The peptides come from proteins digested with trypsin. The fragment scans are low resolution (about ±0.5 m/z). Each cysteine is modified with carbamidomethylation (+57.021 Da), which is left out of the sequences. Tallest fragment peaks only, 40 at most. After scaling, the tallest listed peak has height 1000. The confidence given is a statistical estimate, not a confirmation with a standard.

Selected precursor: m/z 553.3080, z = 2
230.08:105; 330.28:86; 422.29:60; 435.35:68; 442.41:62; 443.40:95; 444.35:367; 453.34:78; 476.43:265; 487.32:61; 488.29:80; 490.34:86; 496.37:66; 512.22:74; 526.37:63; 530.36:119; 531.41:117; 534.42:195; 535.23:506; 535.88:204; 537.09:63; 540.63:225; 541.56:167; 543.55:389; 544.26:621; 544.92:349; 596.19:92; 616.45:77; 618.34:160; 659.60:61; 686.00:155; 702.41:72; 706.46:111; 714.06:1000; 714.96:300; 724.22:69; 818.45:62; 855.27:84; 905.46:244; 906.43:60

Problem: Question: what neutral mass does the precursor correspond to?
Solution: 1104.601 Da, the result of (m/z minus 1.00728) times 2.

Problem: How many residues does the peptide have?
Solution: A total of 10 residues.

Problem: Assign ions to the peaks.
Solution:
453.34: y8 2+
488.29: b5
490.34: y4
544.26: p-H2O 2+
616.45: b6
618.34: y5
818.45: y7
905.46: y8
906.43: y8 M+1

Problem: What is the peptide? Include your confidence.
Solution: LSSSIQTIEK (prob. 0.99)

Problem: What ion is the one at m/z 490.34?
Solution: The ion y4 accounts for m/z 490.34: the last 4 residues (TIEK), charge 1+.

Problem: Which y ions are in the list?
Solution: y4, y5, y7 and y8.

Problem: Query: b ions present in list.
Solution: b5 and b6.

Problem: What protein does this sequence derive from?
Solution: ERO1-like protein beta (A0A8W8HUE9), residues 442 to 451; number of other genes with the same peptide: 1.